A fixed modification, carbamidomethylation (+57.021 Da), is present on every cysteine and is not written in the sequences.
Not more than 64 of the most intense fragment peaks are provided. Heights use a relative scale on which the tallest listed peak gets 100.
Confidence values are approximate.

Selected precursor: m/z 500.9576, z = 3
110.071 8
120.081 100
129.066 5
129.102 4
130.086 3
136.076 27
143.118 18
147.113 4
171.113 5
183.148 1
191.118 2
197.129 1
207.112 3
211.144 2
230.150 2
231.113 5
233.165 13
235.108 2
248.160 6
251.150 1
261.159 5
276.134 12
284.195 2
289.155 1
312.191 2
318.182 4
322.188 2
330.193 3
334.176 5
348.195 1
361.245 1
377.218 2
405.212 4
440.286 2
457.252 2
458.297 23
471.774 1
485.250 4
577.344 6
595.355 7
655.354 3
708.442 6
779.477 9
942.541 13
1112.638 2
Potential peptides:
1. GAFLGIYAIHPLTK | 99%
Mods: none | Molecular formula: C73H113N17O17 | Mass error: +0.6 ppm | Share of listed intensity explained: 94% | Cleavages seen: 11 of 13 | Protein match: Leucine--tRNA ligase (leuS, P56457) | Observed mass: 1499.851 Da | Order taken from the database: G1-A2, G5-I6
Fragment annotation: 147.11 y1 | 248.16 y2 | 361.25 y3 | 458.30 y4 | 595.36 y5 | 708.44 y6 | 779.48 y7 | 942.54 y8 | 471.77 y8^2 | 1112.64 y10 | 129.07 b2 | 276.13 b3 | 129.10 y1-18 | 130.09 y1-17 | 230.15 y2-18 | 440.29 y4-18 | 577.34 y5-18 | 143.12 LG-28 internal | 171.11 LG internal | 183.15 PL-28 internal | 207.11 YA-28 internal | 211.14 PL internal | 233.17 FL-28 internal | 235.11 YA internal | 251.15 IH internal | 261.16 FL internal | 284.20 LGI internal | 312.19 PLT internal | 318.18 FLG internal | 322.19 AIH internal | 334.18 GIY internal | 405.21 GIYA internal | 485.25 YAIH internal | 110.07 imm. H | 120.08 imm. F | 136.08 imm. Y

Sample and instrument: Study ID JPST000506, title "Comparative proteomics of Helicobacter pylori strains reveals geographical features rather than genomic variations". Sample conditions: organism: Helicobacter pylori. Digestion: trypsin.